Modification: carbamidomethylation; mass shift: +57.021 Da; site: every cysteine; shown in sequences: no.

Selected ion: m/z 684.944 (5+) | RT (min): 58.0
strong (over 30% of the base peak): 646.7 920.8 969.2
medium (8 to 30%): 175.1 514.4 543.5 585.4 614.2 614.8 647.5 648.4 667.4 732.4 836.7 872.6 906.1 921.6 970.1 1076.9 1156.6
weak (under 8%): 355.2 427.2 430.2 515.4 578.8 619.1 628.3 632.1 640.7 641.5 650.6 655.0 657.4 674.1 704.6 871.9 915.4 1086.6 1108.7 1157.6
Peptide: FGQAATMEGIGAIGGTPPAFNRPAPGAEFAPNKR plus a sodium ion in place of a proton (+21.982 Da), site not determined
P(correct): 40%
Runners-up: something unlisted (60%)
Neutral mass: 3419.684 Da
Interpreted peaks: 175.1 = y1 | 514.4 = y4 | 515.4 = y4 13C | 543.5 = b11^2 | 585.4 = y5 | 614.2 = y17^3 | 646.7 = y18^3 | 732.4 = y6 | 836.7 = y15^2 | 915.4 = b9 | 920.8 = y17^2 | 969.2 = y18^2 | 1076.9 = y21^2 | 1086.6 = y10 | 1156.6 = b12

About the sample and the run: This sample is of Mus musculus origin. The study asks how the C-terminal domain of the transcriptional coactivator PGC-1α binds RNA and assembles protein complexes in muscle cells. Recombinant His-tagged PGC-1α CTD was used to pull down interacting proteins from C2C12 myotube nuclear extracts, with or without RNase treatment, against no-bait controls; TMT proteomics was also performed. enzyme=trypsin. Expect fragment mass errors of up to 0.5 m/z.